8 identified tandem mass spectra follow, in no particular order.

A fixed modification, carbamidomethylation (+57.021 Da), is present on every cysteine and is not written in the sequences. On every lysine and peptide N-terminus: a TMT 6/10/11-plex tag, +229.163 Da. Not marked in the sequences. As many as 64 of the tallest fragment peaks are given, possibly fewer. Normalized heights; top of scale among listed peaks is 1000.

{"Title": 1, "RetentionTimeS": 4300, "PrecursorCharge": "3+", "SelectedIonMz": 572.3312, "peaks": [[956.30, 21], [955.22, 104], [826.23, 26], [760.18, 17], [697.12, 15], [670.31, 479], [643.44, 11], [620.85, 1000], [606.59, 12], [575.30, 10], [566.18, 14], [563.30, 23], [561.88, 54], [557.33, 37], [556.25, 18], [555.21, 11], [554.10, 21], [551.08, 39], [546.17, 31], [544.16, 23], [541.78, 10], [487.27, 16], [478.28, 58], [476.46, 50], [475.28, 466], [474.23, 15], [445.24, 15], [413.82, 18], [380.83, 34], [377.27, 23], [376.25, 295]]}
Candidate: EIGPAEEWVVK
Confidence in the match: 99%
Molecular formula: C74[13C]8H129N15[15N]2O22; Cleavages seen: 4 of 10; Protein match: Reticulon-3 (Rtn3, Q9ES97); Order not fixed by the main ion series: E1-E6, W8-V9
Matched peaks: 376.25 (y1); 475.28 (y2); 380.83 (y4++); 826.23 (b6); 955.22 (b7); 478.28 (b7++); 620.85 (b9++); 670.31 (b10++); 377.27 (y1 isotope); 476.46 (y2 isotope); 956.30 (b7 isotope)

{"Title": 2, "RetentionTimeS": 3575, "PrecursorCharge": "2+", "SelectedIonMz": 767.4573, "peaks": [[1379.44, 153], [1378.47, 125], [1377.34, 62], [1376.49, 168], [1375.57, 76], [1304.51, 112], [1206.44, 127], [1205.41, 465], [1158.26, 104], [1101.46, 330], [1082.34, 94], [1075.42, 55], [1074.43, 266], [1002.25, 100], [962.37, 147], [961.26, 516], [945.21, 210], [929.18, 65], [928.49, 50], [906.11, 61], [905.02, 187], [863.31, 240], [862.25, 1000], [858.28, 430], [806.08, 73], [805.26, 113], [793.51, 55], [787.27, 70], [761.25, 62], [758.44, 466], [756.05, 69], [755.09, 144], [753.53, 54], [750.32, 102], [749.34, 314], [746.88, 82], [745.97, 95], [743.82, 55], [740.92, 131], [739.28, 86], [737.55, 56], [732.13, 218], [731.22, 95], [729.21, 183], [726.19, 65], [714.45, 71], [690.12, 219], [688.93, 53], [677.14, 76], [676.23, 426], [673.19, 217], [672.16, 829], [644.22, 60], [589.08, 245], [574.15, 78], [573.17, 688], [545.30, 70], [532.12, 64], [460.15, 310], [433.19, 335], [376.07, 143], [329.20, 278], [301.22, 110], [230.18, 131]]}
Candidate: VMLVGESGVGK
Confidence in the match: 99%
Molecular formula: C62[13C]8H122N14[15N]2O19S; Cleavages seen: 10 of 10; Protein match: GTP-binding protein REM 2 (Rem2, Q8VEL9); Order not fixed by the main ion series: none
Matched peaks: 376.07 (y1); 433.19 (y2); 532.12 (y3); 589.08 (y4); 676.23 (y5); 805.26 (y6); 862.25 (y7); 961.26 (y8); 1074.43 (y9); 1205.41 (y10); 329.20 (b1); 460.15 (b2); 573.17 (b3); 672.16 (b4); 729.21 (b5); 858.28 (b6); 945.21 (b7); 1002.25 (b8); 1101.46 (b9); 1158.26 (b10); 787.27 (y6-H2O); 301.22 (a1); 545.30 (a3); 644.22 (a4); 758.44 (precursor-H2O++); 574.15 (b3 isotope); 673.19 (b4 isotope); 677.14 (y5 isotope); 806.08 (y6 isotope); 863.31 (y7 isotope); 962.37 (y8 isotope); 1075.42 (y9 isotope); 1206.44 (y10 isotope)

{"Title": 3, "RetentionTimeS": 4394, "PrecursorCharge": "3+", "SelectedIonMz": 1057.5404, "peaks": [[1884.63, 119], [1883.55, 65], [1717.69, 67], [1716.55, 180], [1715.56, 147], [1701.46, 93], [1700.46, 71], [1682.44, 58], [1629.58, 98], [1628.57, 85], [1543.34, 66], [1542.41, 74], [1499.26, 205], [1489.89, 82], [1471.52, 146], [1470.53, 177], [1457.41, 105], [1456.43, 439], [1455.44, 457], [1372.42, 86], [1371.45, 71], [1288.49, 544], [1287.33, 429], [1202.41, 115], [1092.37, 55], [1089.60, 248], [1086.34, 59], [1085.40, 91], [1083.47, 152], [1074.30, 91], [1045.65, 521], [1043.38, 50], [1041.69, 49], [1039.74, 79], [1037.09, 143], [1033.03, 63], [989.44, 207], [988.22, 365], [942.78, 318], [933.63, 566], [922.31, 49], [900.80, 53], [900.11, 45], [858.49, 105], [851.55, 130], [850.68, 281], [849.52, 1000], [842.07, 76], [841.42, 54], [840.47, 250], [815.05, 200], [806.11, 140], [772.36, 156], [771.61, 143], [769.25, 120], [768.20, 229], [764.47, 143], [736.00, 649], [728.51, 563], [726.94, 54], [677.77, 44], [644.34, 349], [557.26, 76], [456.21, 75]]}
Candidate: LLTPNPGYGTQVGTSPAPTTPTEEEDLR
Confidence in the match: 90%
Molecular formula: C135[13C]4H221N34[15N]O49; Cleavages seen: 12 of 27; Protein match: Mucolipin-1 (Mcoln1, Q99J21); Order not fixed by the main ion series: L1-L2, P4-N5, P6-G7, G9-Q11, P16-A17, P18-T20, P21-R28
Matched peaks: 988.22 (y8); 1287.33 (y11); 644.34 (y11++); 1455.44 (y13); 1542.41 (y14); 771.61 (y14++); 1700.46 (y16); 900.80 (y17++); 1043.38 (y20++); 1202.41 (y23++); 456.21 (b2); 557.26 (b3); 768.20 (b5); 922.31 (b7); 1085.40 (b8); 1371.45 (b11); 1470.53 (b12); 764.47 (b13++); 1628.57 (b14); 815.05 (b14++); 1715.56 (b15); 858.49 (b15++); 942.78 (b17++); 1092.37 (b20++); 849.52 (b15-H2O++); 769.25 (b5 isotope); 1086.34 (b8 isotope); 1456.43 (y13 isotope); 1471.52 (b12 isotope); 1543.34 (y14 isotope); 1629.58 (b14 isotope); 1701.46 (y16 isotope); 1716.55 (b15 isotope)

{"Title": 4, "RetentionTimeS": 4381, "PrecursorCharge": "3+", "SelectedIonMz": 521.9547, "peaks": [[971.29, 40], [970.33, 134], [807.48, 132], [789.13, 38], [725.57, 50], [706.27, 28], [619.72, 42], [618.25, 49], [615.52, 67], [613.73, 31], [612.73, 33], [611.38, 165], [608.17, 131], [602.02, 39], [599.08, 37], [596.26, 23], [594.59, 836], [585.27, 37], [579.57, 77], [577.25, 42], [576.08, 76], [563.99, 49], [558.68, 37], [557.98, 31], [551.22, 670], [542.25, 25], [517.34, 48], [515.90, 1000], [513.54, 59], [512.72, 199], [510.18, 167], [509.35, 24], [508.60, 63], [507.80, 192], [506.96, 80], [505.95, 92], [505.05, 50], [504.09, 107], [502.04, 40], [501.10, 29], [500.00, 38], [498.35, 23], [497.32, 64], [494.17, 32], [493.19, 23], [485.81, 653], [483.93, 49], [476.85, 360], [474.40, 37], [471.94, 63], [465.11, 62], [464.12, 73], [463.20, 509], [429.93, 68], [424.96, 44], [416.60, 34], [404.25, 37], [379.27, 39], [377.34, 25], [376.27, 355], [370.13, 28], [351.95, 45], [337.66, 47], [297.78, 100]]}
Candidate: SIFETYMSK
Confidence in the match: 99%
Molecular formula: C66[13C]8H116N12[15N]2O20S; Cleavages seen: 5 of 8; Protein match: DIS3-like exonuclease 2 (Dis3l2, Q8CI75); Order not fixed by the main ion series: S1-E4
Matched peaks: 376.27 (y1); 463.20 (y2); 297.78 (y3++); 379.27 (y4++); 706.27 (b4); 807.48 (b5); 970.33 (b6); 485.81 (b6++); 551.22 (b7++); 476.85 (b6-H2O++); 594.59 (b8++ or y3); 515.90 (precursor-H2O+++); 377.34 (y1 isotope); 464.12 (y2 isotope); 971.29 (b6 isotope)

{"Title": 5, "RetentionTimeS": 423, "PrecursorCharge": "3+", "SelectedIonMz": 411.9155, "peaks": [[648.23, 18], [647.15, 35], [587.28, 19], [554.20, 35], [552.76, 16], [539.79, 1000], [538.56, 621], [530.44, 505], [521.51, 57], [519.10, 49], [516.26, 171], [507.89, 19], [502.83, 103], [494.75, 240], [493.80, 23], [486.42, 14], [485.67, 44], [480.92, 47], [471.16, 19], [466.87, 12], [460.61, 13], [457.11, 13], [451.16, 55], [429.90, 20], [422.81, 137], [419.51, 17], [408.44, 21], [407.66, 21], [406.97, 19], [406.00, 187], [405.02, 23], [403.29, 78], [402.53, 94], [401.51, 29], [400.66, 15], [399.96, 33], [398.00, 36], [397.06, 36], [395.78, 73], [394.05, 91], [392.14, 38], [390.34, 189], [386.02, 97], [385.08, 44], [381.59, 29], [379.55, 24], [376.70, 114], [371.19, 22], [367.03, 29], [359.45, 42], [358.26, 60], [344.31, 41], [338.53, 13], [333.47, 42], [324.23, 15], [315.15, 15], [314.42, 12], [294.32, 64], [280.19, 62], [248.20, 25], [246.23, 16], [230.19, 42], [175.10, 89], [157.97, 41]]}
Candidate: KQEGSAR
Confidence in the match: 99%
Molecular formula: C46[13C]8H94N14[15N]2O16; Cleavages seen: 5 of 6; Protein match: 26S proteasome non-ATPase regulatory subunit 3 (Psmd3, P14685); Order not fixed by the main ion series: G4-S5
Matched peaks: 175.10 (y1); 390.34 (y4); 519.10 (y5); 647.15 (y6); 422.81 (b3++); 494.75 (b5++); 530.44 (b6++); 406.00 (precursor-H2O+++); 648.23 (y6 isotope)

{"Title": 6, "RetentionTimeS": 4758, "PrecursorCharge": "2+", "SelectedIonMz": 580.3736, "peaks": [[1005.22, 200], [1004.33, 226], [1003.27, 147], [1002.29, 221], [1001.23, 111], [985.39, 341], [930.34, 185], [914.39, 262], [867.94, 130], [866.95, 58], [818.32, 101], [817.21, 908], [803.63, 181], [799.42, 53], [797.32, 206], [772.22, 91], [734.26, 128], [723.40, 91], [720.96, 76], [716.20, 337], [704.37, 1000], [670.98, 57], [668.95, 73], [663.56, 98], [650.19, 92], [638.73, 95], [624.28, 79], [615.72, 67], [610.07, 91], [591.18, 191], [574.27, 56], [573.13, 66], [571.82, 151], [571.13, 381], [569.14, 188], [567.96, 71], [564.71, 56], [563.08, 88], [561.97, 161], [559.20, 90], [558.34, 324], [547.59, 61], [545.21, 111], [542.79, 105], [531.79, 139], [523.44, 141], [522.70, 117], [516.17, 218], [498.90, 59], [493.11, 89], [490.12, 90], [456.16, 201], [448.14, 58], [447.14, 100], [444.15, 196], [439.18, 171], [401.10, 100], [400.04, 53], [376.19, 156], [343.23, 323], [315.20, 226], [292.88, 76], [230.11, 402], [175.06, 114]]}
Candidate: ITFLPLAR
Confidence in the match: 99%
Molecular formula: C53[13C]4H95N12[15N]O12; Cleavages seen: 6 of 7; Protein match: Kinase suppressor of Ras 1 (Ksr1, Q61097); Order not fixed by the main ion series: P5-L6
Matched peaks: 175.06 (y1); 456.16 (y4); 569.14 (y5); 716.20 (y6); 817.21 (y7); 343.23 (b1); 444.15 (b2); 591.18 (b3); 704.37 (b4); 914.39 (b6); 985.39 (b7); 439.18 (y4-NH3); 799.42 (y7-H2O); 400.04 (y7-H2O++); 573.13 (b3-H2O); 315.20 (a1); 571.13 (precursor-H2O++); 818.32 (y7 isotope)

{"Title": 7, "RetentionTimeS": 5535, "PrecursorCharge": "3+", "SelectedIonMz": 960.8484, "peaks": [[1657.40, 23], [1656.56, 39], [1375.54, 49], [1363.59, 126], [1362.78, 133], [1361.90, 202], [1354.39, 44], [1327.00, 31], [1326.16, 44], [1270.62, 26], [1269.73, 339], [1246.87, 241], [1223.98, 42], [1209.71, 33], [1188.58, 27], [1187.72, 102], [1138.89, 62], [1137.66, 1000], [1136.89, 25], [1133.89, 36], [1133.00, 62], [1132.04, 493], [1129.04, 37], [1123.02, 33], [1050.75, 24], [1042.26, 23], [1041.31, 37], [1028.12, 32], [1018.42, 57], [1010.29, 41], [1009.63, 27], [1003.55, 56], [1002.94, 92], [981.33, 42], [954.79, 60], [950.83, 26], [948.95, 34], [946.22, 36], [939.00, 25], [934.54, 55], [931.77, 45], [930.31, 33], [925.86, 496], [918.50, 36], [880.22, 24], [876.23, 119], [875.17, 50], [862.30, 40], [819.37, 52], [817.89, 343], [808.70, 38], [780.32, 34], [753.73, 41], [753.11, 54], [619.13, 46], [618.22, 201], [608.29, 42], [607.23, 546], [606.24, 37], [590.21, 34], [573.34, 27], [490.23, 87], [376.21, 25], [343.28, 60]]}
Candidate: LFQPFGVIDECTVLRGPDGSSK
Confidence in the match: 99%
Molecular formula: C123[13C]8H208N30[15N]2O38S; Cleavages seen: 14 of 21; Protein match: CUGBP, Elav-like family member 5 (Celf5, A0A5F8MPH2); Order not fixed by the main ion series: P4-F5, I8-D9, C11-V13, L14-R15, P17-D18, G19-S20
Matched peaks: 376.21 (y1); 607.23 (y4); 819.37 (y6); 876.23 (y7); 573.34 (y9++); 817.89 (y13++); 981.33 (y16++); 1132.04 (y19++); 1269.73 (y21++); 343.28 (b1); 490.23 (b2); 618.22 (b3); 862.30 (b5); 1018.42 (b7); 1246.87 (b9); 1375.54 (b10); 1002.94 (b15++); 1137.66 (b18++); 1209.71 (b20++); 608.29 (y4 isotope); 619.13 (b3 isotope)

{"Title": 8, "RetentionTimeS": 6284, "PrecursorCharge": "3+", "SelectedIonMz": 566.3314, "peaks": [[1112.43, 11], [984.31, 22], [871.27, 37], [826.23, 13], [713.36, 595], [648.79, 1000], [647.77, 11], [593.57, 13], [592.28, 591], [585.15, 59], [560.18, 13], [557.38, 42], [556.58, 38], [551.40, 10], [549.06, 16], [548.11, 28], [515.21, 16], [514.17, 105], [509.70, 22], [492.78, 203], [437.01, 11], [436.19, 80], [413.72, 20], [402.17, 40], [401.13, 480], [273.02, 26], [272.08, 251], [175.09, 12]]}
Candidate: LSGLEAALQALEPR
Confidence in the match: 99%
Molecular formula: C72[13C]4H130N19[15N]O23; Cleavages seen: 7 of 13; Protein match: Spectrin beta chain (Sptbn4, Q8VIE5); Order not fixed by the main ion series: L1-A7
Matched peaks: 175.09 (y1); 272.08 (y2); 401.13 (y3); 514.17 (y4); 585.15 (y5); 413.72 (y7++); 871.27 (b7); 436.19 (b7++); 984.31 (b8); 492.78 (b8++); 556.58 (b9++); 592.28 (b10++); 648.79 (b11++); 713.36 (y6 or b12++); 515.21 (y4 isotope)

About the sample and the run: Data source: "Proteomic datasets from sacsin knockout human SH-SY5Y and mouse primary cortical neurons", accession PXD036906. Sample source (organism): Mus musculus. Proteolysis was carried out with trypsin. Ion dissociation was performed by CID. The fragment scans are low resolution (about ±0.5 m/z).